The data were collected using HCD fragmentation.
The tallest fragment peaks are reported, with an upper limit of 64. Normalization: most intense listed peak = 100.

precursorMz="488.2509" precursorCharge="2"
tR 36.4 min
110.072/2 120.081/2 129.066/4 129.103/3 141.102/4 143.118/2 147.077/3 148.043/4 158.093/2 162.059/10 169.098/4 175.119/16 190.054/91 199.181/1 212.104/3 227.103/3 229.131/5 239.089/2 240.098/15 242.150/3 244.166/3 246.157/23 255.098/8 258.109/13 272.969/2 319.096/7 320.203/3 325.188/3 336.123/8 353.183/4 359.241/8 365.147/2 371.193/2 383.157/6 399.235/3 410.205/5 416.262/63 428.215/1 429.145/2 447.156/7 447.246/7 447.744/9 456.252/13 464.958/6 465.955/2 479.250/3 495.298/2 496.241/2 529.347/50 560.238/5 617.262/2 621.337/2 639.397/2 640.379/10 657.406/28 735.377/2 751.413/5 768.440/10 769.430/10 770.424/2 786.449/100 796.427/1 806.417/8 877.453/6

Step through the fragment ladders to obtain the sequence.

Precursor m/z = 488.2509, charge = 2+, neutral mass = 974.487 Da.

y series, reading in from the C-terminus, initial value water plus a proton (19.018):
y1 175.119: +156.101 = R
y2 246.157: +71.038 = A
y3 359.241: +113.084 = L/I
y4 416.262: +57.021 = G
y5 529.347: +113.085 = L/I
y6 657.406: +128.059 = Q
y7 786.449: +129.043 = E
Whole peptide (MH+) minus the last y ion: 189.05 = M(+15.99) with the terminal +42.01

Series: b; read from: N-terminus; start: a proton (1.007):
b1 190.054: +189.047 = M(+15.99) with the terminal +42.01
b2 319.096: +129.042 = E
b3 447.156: +128.060 = Q
b4 560.238: +113.082 = L/I
b5 617.262: +57.024 = G
(MH+ - H2O) less the final b ion: 340.22 = an unresolved gap

Match = [+42.0106]-M[+15.9949]EQLGIAR, mass (calc.) = 974.486 Da. These steps cannot tell L from I.

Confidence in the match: 0.99
Marked peaks: 158.09 is y1-NH3, 162.06 is a1, 175.12 is y1, 190.05 is b1, 229.13 is y2-NH3, 240.10 is internal-EQ-H2O, 242.15 is internal-QL, 246.16 is y2, 255.10 is b2-CH4SO, 258.11 is internal-EQ, 319.10 is b2, 353.18 is internal-EQL-H2O, 359.24 is y3, 371.19 is internal-EQL, 383.16 is b3-CH4SO, 399.24 is y4-NH3, 416.26 is y4, 428.22 is internal-EQLG, 429.15 is b3-H2O, 447.16 is b3, 456.25 is precursor-CH4SO++, 479.25 is precursor-H2O++, 496.24 is b4-CH4SO, 529.35 is y5, 560.24 is b4, 617.26 is b5, 640.38 is y6-NH3, 657.41 is y6, 768.44 is y7-H2O, 786.45 is y7